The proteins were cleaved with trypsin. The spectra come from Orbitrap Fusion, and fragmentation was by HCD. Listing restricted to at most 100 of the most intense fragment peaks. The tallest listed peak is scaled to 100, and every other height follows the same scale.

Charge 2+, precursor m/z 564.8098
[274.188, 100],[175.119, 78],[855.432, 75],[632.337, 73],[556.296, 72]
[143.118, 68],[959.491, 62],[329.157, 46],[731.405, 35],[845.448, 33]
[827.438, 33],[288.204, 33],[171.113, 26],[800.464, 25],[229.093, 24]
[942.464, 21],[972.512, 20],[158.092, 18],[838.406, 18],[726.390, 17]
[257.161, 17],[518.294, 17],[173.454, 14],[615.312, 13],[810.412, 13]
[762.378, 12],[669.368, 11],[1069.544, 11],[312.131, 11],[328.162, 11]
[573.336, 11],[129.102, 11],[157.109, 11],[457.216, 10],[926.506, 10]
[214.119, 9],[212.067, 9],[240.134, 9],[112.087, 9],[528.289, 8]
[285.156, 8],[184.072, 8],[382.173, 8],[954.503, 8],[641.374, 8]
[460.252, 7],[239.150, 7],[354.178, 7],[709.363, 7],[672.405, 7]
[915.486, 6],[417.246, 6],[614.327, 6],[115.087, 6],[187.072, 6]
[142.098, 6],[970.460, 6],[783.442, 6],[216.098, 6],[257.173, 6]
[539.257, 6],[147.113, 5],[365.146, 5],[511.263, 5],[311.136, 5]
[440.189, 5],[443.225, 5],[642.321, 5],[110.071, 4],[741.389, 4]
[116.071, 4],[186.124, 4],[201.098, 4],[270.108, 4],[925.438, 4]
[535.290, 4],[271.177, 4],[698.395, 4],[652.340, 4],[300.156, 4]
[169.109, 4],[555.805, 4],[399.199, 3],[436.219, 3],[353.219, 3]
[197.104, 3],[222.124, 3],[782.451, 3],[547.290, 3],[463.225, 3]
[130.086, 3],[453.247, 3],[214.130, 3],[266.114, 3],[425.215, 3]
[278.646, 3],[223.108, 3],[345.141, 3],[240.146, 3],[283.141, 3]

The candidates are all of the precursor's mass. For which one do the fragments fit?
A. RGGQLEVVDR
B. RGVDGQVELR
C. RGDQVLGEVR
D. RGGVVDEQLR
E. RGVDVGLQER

Answer: C

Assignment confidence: firm, 99%
Marked peaks:
175.12  y1
274.19  y2
460.25  y4
573.34  y5
672.41  y6
800.46  y7
915.49  y8
972.51  y9
214.13  b2
329.16  b3
457.22  b4
278.65  b5²⁺
669.37  b6
726.39  b7
855.43  b8
954.50  b9
157.11  y1-H2O
158.09  y1-NH3
257.16  y2-NH3
443.23  y4-NH3
782.45  y7-H2O
783.44  y7-NH3
197.10  b2-NH3
312.13  b3-NH3
440.19  b4-NH3
539.26  b5-NH3
652.34  b6-NH3
709.36  b7-NH3
838.41  b8-NH3
641.37  a6
698.40  a7
827.44  a8
926.51  a9
555.81  precursor-H2O²⁺
556.30  precursor-NH3²⁺
187.07  int. GE
300.16  int. LGE
112.09  imm(R-NH3)
Likely interfering peptide: AVNNVNTEIR (2+), giving b2 171.11, b3 285.16, y2 288.20, b4 399.20, y3 417.25, y4 518.29, y5 632.34, y6 731.41, y7 845.45, y8 959.49